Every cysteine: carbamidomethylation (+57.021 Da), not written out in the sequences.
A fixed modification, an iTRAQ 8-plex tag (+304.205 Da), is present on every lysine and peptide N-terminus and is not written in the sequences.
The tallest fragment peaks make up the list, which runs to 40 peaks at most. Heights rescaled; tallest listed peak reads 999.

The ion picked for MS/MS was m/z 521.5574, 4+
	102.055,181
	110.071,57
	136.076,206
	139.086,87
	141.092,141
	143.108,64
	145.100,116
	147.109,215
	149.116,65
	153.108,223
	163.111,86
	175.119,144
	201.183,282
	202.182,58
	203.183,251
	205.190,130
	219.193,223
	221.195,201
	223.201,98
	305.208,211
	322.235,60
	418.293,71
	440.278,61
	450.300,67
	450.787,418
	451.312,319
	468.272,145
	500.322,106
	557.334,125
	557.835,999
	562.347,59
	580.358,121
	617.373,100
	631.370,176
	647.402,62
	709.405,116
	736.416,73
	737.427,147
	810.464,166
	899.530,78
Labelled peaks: y1 +K (451.31), y2 +E (580.36), y3 +E (709.41), b1 +Y (468.27), b2²⁺ +K (450.79), b3²⁺ +V (500.32), b4²⁺ +D (557.84), b5²⁺ +F (631.37), y2-H2O (562.35), a1 (440.28), internal-KVD (647.40), E immonium (102.06), Y immonium (136.08), intact tag (305.21)
Rank 1: YKVDFIEEK
Certainty: 99%
Lower-ranked matches: none close
Formula: C76[13C]21H155N20[15N]3O26 | Theoretical neutral mass: 2082.2129 Da | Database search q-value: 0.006 | Precursor neutral mass: 2082.200 Da | Residues whose order the peaks leave open: none

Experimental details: Sample species: Capra hircus. Sample details: strain: Anhui white goat; material: ovary; itraq mix: prepubertal and pubertal ovaries. For digestion, trypsin was used. Spectra from Q Exactive HF.